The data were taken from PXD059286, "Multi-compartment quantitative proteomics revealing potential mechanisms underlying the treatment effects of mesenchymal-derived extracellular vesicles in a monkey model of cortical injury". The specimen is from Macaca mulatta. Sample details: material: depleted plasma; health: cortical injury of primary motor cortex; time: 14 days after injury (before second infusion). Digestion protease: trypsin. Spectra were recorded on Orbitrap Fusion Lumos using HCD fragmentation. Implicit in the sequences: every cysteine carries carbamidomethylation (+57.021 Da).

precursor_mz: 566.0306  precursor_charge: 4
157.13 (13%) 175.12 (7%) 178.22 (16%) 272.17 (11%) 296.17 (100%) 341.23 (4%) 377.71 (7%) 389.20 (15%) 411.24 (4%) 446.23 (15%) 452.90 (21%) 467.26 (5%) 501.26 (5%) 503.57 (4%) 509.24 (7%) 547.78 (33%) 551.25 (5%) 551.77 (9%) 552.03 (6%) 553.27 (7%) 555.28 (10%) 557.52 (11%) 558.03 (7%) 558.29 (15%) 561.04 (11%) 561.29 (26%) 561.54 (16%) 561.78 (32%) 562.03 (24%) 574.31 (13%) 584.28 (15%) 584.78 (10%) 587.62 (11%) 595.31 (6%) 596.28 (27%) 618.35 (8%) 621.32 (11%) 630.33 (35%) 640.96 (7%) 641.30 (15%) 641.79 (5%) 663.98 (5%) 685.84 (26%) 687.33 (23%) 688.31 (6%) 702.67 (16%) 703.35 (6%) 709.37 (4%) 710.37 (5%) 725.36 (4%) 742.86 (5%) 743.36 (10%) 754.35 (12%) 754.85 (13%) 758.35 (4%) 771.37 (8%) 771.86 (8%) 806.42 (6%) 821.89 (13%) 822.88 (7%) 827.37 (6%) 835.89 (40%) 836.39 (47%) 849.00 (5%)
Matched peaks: 175.12 = y(1) | 272.17 = y(2) | 296.17 = y(4)²⁺ | 389.20 = y(6)²⁺ | 446.23 = y(7)²⁺ | 584.28 = y(9)²⁺ | 641.79 = y(10)²⁺ | 754.35 = y(12)²⁺ | 587.62 = y(14)³⁺ | 640.96 = y(15)³⁺ | 341.23 = b(3) | 501.26 = b(4) | 377.71 = b(6)²⁺ | 547.78 = b(9)²⁺ | 621.32 = b(10)²⁺ | 685.84 = b(11)²⁺ | 742.86 = b(12)²⁺ | 771.37 = b(13)²⁺ | 835.89 = b(14)²⁺ | 663.98 = b(16)³⁺ | 411.24 = y(3)-NH3 | 574.31 = y(4)-NH3 | 703.35 = y(5)-NH3 | 827.37 = b(14)-NH3²⁺ | 157.13 = a(2) | 561.78 = precursor-NH3⁴⁺ | 562.03 = precursor-NH3⁴⁺ iso1 | 641.30 = y(15)³⁺ iso1 | 754.85 = y(12)²⁺ iso1 | 836.39 = b(14)²⁺ iso1
First choice: AIRCPRPQDFENGEYRPR
Certainty: 0.99
Monoisotopic mass: 2260.0920 Da
Mass error: +0.6 ppm
Share of listed intensity explained: 58%
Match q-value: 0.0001
Stretches of unproven order: A1-R3, P5-R6, P7-Q8, Y15-R16